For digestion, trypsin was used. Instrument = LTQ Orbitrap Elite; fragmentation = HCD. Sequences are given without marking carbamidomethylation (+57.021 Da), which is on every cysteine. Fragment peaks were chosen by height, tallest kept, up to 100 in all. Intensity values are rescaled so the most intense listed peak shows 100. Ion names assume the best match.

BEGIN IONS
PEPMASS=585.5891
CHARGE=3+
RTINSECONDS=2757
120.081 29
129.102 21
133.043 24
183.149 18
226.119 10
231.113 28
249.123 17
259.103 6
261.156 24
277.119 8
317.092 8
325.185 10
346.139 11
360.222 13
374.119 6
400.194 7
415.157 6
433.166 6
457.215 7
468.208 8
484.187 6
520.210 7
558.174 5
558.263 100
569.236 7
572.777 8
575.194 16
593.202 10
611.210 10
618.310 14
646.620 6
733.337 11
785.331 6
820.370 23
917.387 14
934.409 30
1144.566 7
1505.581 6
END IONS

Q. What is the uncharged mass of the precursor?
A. Applying (m/z − 1.00728) × 3 yields 1753.745 Da.

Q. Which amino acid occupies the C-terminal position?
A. Lysine, symbol K.

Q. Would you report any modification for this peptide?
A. The answer is no.

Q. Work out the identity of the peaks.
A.
120.081	immonium F
129.102	y1-H2O
133.043	immonium C(cam)
249.123	a2
259.103	b2-H2O
261.156	y2
277.119	b2
325.185	internal PLN
346.139	b3-H2O
360.222	y3
374.119	internal DEE
433.166	b4-H2O
572.777	y10++
593.202	b5-H2O
611.210	b5
618.310	y5
733.337	y6
820.370	y7
917.387	b8-H2O
934.409	y8

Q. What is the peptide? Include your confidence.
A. EFSSCPLNSDEEVNK
Match confidence: very high, 99%
Close rivals: nothing close

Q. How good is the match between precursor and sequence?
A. -0.6 ppm, based on a calculated m/z of 585.5894.

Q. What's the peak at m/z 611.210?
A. m/z 611.210 is due to b5, that is, the first 5 residues (EFSSC), charge 1+.

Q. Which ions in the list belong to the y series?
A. y2, y3, y5, y6, y7, y8 and y10.

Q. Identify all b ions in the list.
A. b2 and b5.